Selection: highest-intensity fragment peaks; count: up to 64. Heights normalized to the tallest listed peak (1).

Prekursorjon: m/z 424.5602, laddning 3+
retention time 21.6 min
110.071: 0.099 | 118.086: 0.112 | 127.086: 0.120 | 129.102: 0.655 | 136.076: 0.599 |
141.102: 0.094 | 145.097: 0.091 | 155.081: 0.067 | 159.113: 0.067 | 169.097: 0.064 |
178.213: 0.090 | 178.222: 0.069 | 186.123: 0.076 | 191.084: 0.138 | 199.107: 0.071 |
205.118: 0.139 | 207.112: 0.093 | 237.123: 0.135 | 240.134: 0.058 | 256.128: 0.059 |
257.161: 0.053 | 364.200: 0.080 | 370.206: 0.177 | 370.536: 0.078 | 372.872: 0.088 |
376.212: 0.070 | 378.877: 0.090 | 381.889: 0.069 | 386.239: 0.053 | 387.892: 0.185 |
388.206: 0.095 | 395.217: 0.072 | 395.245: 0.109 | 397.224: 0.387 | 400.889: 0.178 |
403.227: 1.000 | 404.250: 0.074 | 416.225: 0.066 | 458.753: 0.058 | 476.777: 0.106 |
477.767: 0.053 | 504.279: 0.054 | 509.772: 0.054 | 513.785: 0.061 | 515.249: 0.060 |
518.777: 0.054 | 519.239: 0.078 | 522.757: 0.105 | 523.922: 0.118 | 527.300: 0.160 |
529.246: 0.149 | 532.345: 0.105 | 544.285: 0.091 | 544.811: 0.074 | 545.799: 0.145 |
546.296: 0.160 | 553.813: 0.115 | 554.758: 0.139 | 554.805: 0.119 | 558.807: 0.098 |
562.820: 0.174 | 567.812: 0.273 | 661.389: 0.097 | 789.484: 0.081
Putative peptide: M[Oxidation]ATYKEKKASV
Estimated probability: 99%
Formula: C55H94N14O18S
Calculated monoisotopic mass: 1270.6591 Da
Error: -0.3 ppm
Backbone bonds with an ion: 9 of 10
Protein match: Succinate dehydrogenase [ubiquinone] iron-sulfur subunit, mitochondrial (SDHB, P21912)
Species: Homo sapiens
Precursor neutral mass: 1270.659 Da
Peaks accounted for: 118.086 y(1), 205.118 y(2), 404.250 y(4), 532.345 y(5), 661.389 y(6), 789.484 y(7), 395.245 y(7) 2+, 476.777 y(8) 2+, 527.300 y(9) 2+, 562.820 y(10) 2+, 386.239 y(4)-H2O, 553.813 y(10)-H2O 2+, 155.081 b(2)-CH4SO, 256.128 b(3)-CH4SO, 191.084 a(2), 403.227 parent-CH4SO 3+, 136.076 immonium Y

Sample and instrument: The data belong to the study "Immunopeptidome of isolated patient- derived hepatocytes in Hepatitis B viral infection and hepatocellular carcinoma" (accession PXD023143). The biological source of the sample is Homo sapiens. Sample conditions: extract: HLA-I bound peptides (immunoprecipitation). Prep note: protease digestion skipped. Fragmentation: HCD; instrument: Orbitrap Fusion Lumos.